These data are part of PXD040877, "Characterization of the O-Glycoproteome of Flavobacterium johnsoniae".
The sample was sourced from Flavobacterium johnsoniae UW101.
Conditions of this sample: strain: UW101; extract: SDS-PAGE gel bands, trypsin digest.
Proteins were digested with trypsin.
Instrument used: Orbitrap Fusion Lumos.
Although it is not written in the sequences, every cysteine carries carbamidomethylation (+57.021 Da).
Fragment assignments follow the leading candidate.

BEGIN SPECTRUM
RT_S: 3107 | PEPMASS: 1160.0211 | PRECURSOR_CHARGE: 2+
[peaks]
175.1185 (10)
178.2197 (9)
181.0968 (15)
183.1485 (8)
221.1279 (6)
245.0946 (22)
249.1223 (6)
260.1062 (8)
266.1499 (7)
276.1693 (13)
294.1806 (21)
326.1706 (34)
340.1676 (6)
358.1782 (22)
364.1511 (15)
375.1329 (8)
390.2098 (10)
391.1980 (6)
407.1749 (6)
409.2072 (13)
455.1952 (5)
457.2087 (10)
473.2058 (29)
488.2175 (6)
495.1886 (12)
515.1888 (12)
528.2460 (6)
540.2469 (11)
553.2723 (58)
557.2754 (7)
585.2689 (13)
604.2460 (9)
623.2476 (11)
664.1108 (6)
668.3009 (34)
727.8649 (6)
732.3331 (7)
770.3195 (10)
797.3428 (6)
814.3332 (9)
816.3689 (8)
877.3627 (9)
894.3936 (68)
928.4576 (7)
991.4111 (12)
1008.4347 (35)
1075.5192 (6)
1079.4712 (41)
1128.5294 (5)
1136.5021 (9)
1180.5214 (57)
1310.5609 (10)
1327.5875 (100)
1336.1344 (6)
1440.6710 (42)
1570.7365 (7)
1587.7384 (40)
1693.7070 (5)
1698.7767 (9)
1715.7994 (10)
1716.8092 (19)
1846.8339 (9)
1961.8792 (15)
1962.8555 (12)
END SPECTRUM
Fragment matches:
y11	1327.5875
y7	894.3936
y4	553.2723
y10	1180.5214
y12	1440.6710
y9	1079.4712
y13	1587.7384
y8	1008.4347
internal-PLD	326.1706
y5	668.3009
b4	473.2058
b3	358.1782
b2	245.0946
b3-CH4SO	294.1806
y14 isotope	1716.8092
b2-CH4SO	181.0968
y16	1961.8792
internal-PLDMQ	585.2689
b4-CH4SO	409.2072
y8-NH3	991.4111
y9^2+	540.2469
y1	175.1185
internal-PLDM	457.2087
y14	1715.7994
y3	390.2098
y11-NH3	1310.5609
y15	1846.8339
y7-NH3	877.3627
b5	604.2460
y14-NH3	1698.7767
internal-MQ	260.1062
internal-DMQ	375.1329
b8-CH4SO	928.4576
internal-PLDMQF	732.3331
y6	797.3428
internal-FT	249.1223
internal-FT-CO	221.1279
internal-LDMQ	488.2175
b3-H2O	340.1676
b9-CH4SO	1075.5192
internal-MQF	407.1749
b4-H2O	455.1952
Sequence: M(+15.99)PLDMQFIFTANPEDYTNR (confidence 99%)
Modifications: oxidation on M1
Chemical formula: C102H151N25O33S2
Theoretical neutral mass: 2318.0348 Da
Error: -3.1 ppm
Intensity explained: 82%
From protein: Mg-chelatase subunit ChlI-like protein (Fjoh_4336, A5FBS5)
Residues: 215-233